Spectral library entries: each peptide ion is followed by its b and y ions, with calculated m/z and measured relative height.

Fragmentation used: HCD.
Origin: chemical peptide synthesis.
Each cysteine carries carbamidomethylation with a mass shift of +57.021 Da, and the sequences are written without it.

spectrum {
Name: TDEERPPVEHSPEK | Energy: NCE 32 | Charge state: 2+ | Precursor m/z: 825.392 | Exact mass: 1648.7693
Mass | int (%) | annotation
147.113 | 4 | y(1)
276.155 | 2 | y(2)
346.124 | 2 | b(3)
373.208 | 32 | y(3)
460.240 | 13 | y(4)
588.312 | 2 | y(10)^2
595.775 | 5 | b(10)^2
597.299 | 3 | y(5)
631.268 | 10 | b(5)
639.291 | 4 | b(11)^2
652.833 | 2 | y(11)^2
717.355 | 9 | y(12)^2
752.339 | 9 | b(13)^2
825.374 | 100 | b(7)
1019.516 | 8 | y(9)
1053.485 | 11 | b(9)
1190.544 | 8 | b(10)
1277.576 | 12 | b(11)
}

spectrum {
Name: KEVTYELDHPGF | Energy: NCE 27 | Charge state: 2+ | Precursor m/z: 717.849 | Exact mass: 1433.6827
Mass | int (%) | annotation
166.086 | 14 | y(1)
258.145 | 8 | b(2)
320.160 | 100 | y(3)
343.169 | 16 | y(6)^2
357.213 | 16 | b(3)
457.219 | 21 | y(4)
458.261 | 11 | b(4)
558.272 | 16 | b(9)^2
621.324 | 14 | b(5)
635.309 | 23 | b(11)^2
685.330 | 11 | y(6)
750.367 | 11 | b(6)
814.373 | 19 | y(7)
977.436 | 39 | y(8)
978.478 | 26 | b(8)
1078.484 | 50 | y(9)
1115.537 | 62 | b(9)
1177.552 | 48 | y(10)
1306.595 | 31 | y(11)
}

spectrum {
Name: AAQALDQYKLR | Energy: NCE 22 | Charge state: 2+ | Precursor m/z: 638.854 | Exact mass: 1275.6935
Mass | int (%) | annotation
143.081 | 11 | b(2)
175.119 | 22 | y(1)
271.140 | 47 | b(3)
288.203 | 19 | y(2)
342.177 | 51 | b(4)
416.298 | 9 | y(3)
455.261 | 26 | b(5)
468.269 | 4 | y(7)^2
503.788 | 20 | y(8)^2
567.817 | 100 | y(9)^2
570.288 | 27 | b(6)
579.361 | 13 | y(4)
603.336 | 35 | y(10)^2
698.347 | 6 | b(7)
707.420 | 43 | y(5)
822.447 | 71 | y(6)
861.410 | 8 | b(8)
935.531 | 52 | y(7)
989.505 | 5 | b(9)
1006.568 | 49 | y(8)
1102.589 | 10 | b(10)
1134.627 | 8 | y(9)
}

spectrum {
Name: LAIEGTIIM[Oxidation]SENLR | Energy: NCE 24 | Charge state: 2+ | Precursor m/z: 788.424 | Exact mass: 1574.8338
Mass | int (%) | annotation
175.119 | 8 | y(1)
185.128 | 30 | b(2)
288.203 | 5 | y(2)
298.213 | 25 | b(3)
402.246 | 9 | y(3)
427.255 | 24 | b(4)
439.724 | 2 | y(7)^2
484.277 | 6 | b(5)
496.266 | 6 | y(8)^2
531.289 | 8 | y(4)
546.790 | 1 | y(9)^2
575.300 | 4 | y(10)^2
585.324 | 20 | b(6)
618.321 | 31 | y(5)
639.822 | 17 | y(11)^2
696.364 | 43 | y(12)^2
698.408 | 18 | b(7)
731.882 | 4 | y(13)^2
765.356 | 54 | y(6)
811.492 | 7 | b(8)
878.440 | 100 | y(7)
958.528 | 4 | b(9)
991.524 | 38 | y(8)
1045.560 | 1 | b(10)
1092.572 | 22 | y(9)
1149.593 | 72 | y(10)
1174.602 | 1 | b(11)
1278.636 | 42 | y(11)
1288.645 | 2 | b(12)
1391.720 | 7 | y(12)
1401.729 | 2 | b(13)
1462.757 | 1 | y(13)
}